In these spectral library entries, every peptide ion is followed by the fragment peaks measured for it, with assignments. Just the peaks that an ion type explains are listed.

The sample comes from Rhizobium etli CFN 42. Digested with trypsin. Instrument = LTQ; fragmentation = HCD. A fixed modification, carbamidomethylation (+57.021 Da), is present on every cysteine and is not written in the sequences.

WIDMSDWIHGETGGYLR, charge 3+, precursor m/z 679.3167
110.072 144 immonium H
136.076 101 immonium Y
159.092 999 immonium W
175.120 205 y1
272.177 744 a2
288.204 751 y2
495.245 250 y9(2+)
666.360 140 y6
745.857 175 y13(2+)
811.382 148 y14(2+)
852.424 631 y8
868.891 444 y15(2+)
925.440 120 y16(2+)
989.483 782 y9
1102.566 197 y10
Conf.: almost certain

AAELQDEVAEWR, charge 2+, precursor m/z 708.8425
115.087 262 a2
143.082 486 b2
158.093 42 y1-17
175.119 208 y1
201.087 69 int(AE)
215.139 106 int(EL-28)
225.124 73 int(EL-18)
242.150 88 int(LQ)
243.134 81 int(EL)
244.128 44 a3
272.124 734 b3
314.172 46 int(AEL)
344.173 37 y2-17
357.177 39 int(LQD)
357.214 59 a4
361.199 405 y2
385.208 136 b4
490.242 160 y3
507.736 80 y8-18(2+)
561.279 446 y4
660.348 356 y5
771.379 36 y6-18
789.390 366 y6
904.415 999 y7
1014.460 120 y8-18
1015.452 295 y8-17
1032.475 905 y8
1145.561 405 y9
1256.589 42 y10-18
1274.602 105 y10
Conf.: almost certain

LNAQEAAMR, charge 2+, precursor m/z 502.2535
175.120 456 y1
200.140 148 a2
211.108 209 b2-17
228.135 485 b2
299.172 246 b3
448.235 309 y4
577.278 623 y5
705.335 459 y6
776.374 999 y7
890.417 353 y8
Conf.: almost certain

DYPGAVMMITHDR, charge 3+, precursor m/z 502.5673
136.076 215 immonium Y
175.119 207 y1
226.119 287 int(PGA)
228.135 58 int(GAV)
251.103 999 a2
264.630 59 y4(2+)
279.098 66 b2
290.147 53 y2
325.188 203 int(PGAV)
409.871 306 y11(3+)
427.206 154 y3
452.213 87 y7(2+)
456.229 175 int(PGAVM)
528.254 442 y4
565.777 150 y10(2+)
587.270 153 int(PGAVMM)
614.304 264 y11(2+)
641.338 288 y5
772.379 332 y6
903.419 455 y7
1002.488 115 y8
1073.525 54 y9
1130.548 120 y10
Conf.: almost certain